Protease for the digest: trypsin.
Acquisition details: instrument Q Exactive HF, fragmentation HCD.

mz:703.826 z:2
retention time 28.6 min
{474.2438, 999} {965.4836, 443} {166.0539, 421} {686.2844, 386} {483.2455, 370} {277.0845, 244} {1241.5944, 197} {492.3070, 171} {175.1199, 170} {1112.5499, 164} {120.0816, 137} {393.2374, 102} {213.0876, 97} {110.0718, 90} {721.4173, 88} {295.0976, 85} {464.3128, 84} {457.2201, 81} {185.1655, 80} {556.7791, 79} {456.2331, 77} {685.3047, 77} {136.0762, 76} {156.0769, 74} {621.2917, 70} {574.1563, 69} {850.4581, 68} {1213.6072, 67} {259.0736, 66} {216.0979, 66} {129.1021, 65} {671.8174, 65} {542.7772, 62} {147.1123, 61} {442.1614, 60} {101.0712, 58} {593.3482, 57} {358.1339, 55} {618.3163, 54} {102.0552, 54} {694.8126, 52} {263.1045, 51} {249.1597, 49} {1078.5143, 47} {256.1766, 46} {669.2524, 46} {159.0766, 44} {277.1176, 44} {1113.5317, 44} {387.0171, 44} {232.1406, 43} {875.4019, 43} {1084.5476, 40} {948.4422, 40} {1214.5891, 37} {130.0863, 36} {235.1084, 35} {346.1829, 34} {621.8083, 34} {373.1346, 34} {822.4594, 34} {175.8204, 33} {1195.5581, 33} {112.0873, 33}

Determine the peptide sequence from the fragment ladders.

Converting the precursor at m/z 703.826 (2+) to neutral mass gives 1405.637 Da.

From the C-terminus, the y series, with water plus one proton (19.018) as its origin:
y1 166.0539: +147.0361 = M(+15.99)
y2 295.0976: +129.0437 = E
y3 442.1614: +147.0638 = F
Spacing between the final y ion and MH+: 964.48 = an unread stretch

b series | from N-terminus | start H+ (1.007):
b2 256.1766: +255.1693 = possibly R + V (order not shown)
b3 393.2374: +137.0608 = H
b4 492.3070: +99.0696 = V
b5 593.3482: +101.0412 = T
b6 721.4173: +128.0691 = Q
b7 850.4581: +129.0408 = E
b8 965.4836: +115.0255 = D
b9 1112.5499: +147.0663 = F
b10 1241.5944: +129.0445 = E
From the final b ion to the full peptide (MH+, water subtracted): 147.04 = M(+15.99)

What the steps support is (255.1693 Da)HVTQEDFEM(+15.99); they leave the rest open.

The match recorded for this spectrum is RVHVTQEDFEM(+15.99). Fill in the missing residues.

RV accounts for the 255.1693 gap (calc. 255.170).
Peptide mass: 1405.630 Da (calculated).

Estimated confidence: confident, 99%
Peaks accounted for: 166.0539 y1, 295.0976 y2, 442.1614 y3, 256.1766 b2, 393.2374 b3, 492.3070 b4, 593.3482 b5, 721.4173 b6, 850.4581 b7, 965.4836 b8, 483.2455 b8++, 1112.5499 b9, 556.7791 b9++, 1241.5944 b10, 621.2917 b10++, 277.0845 y2-H2O, 474.2438 b8-H2O++, 464.3128 a4, 822.4594 a7, 1213.6072 a10, 694.8126 parent-H2O++, 235.1084 DF-CO internal, 263.1045 DF internal, 277.1176 FE internal, 373.1346 QED internal, 101.0712 Imm-Q, 102.0552 Imm-E, 110.0718 Imm-H, 112.0873 Imm-R-NH3, 120.0816 Imm-F